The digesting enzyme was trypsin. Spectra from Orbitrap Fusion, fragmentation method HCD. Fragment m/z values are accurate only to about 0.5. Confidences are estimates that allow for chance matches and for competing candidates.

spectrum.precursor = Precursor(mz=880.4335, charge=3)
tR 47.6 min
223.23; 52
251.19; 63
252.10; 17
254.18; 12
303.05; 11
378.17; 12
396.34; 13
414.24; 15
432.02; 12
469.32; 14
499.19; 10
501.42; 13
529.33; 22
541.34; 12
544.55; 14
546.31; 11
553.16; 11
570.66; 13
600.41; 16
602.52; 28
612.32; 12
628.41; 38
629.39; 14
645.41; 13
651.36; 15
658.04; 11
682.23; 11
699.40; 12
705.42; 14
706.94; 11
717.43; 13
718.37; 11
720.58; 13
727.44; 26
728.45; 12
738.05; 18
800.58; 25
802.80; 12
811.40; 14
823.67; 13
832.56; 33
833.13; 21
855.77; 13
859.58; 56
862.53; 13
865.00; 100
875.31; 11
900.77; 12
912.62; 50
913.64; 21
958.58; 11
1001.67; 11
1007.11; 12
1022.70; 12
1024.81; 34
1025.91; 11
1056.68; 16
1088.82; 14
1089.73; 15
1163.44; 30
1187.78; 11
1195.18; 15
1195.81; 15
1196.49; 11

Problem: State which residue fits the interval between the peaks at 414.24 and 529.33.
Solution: They sit 115.09 apart, and that matches aspartate (D) (residue mass 115.03).

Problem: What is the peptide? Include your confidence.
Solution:
1. HLYDVVNAPGVTADVSHM(+15.99)DTGAVVR - 99%

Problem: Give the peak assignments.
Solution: 223.23 is a(2), 251.19 is b(2), 414.24 is b(3), 501.42 is y(5), 529.33 is b(4), 600.41 is a(5) or y(18)^3, 602.52 is y(6), 628.41 is b(5), 629.39 is b(5) M+1, 717.43 is y(7), 727.44 is b(6), 728.45 is b(6) M+1, 738.05 is y(14)^2, 912.62 is b(8), 913.64 is b(8) M+1, 1001.67 is y(9), 1089.73 is b(21)-H2O^2, 1187.78 is y(11), 1195.18 is y(23)^2